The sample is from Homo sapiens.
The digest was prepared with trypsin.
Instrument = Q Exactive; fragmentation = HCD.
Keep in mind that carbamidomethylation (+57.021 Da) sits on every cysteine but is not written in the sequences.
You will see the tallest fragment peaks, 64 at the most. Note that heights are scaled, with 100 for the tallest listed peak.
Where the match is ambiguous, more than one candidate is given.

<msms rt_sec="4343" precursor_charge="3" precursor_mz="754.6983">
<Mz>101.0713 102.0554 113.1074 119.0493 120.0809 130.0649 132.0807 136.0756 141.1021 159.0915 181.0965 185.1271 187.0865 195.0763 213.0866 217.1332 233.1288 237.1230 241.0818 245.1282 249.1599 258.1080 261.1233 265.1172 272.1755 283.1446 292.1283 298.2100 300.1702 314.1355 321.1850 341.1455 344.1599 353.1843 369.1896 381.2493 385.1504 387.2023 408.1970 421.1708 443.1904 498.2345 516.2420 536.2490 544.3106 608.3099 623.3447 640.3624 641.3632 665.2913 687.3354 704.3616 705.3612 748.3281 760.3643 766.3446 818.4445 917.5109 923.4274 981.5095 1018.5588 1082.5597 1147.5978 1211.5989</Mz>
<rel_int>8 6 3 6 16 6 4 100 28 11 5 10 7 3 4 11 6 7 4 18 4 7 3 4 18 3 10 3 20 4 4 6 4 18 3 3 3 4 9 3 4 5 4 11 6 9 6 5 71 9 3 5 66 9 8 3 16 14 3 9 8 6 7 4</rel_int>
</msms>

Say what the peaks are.
  185.1271 y1 +R[Label:13C(6)15N(4)]
  298.2100 y2 +I
  608.3099 y4 +YM[Oxidation]
  705.3612 y5 +P
  353.1843 y5++
  818.4445 y6 +L
  981.5095 y7 +Y
  1082.5597 y8 +T
  1211.5989 y9 +E
  300.1702 b2 +IW
  387.2023 b3 +S
  516.2420 b4 +E
  760.3643 b6 +PF
  923.4274 b7 +Y
  381.2493 y3-CH4SO
  544.3106 y4-CH4SO
  641.3632 y5-CH4SO
  321.1850 y5-CH4SO++
  917.5109 y7-CH4SO
  1018.5588 y8-CH4SO
  1147.5978 y9-CH4SO
  369.1896 b3-H2O
  498.2345 b4-H2O
  272.1755 a2
  217.1332 internal-PF-CO
  233.1288 internal-PY-CO
  237.1230 internal-TY-CO
  245.1282 internal-PF
  258.1080 internal-QE
  261.1233 internal-PY
  265.1172 internal-TY
  292.1283 internal-YQ
  314.1355 internal-SEP
  421.1708 internal-YQE
  536.2490 internal-PFYQ
  665.2913 internal-PFYQE
  766.3446 internal-PFYQET
  101.0713 immonium Q
  102.0554 immonium E
  120.0809 immonium F
  136.0756 immonium Y
  159.0915 immonium W

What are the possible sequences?
IWSEPFYQETYLPYM[Oxidation]IR[Label:13C(6)15N(4)], 0.99

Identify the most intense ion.
You are looking at immonium Y at m/z 136.0756, which corresponds to the immonium ion of tyrosine.

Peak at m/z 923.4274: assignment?
m/z 923.4274: b7, the first 7 residues (IWSEPFY), charge 1+.

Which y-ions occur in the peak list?
y1, y2, y4, y5, y6, y7, y8 and y9.

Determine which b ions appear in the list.
b2, b3, b4, b6 and b7.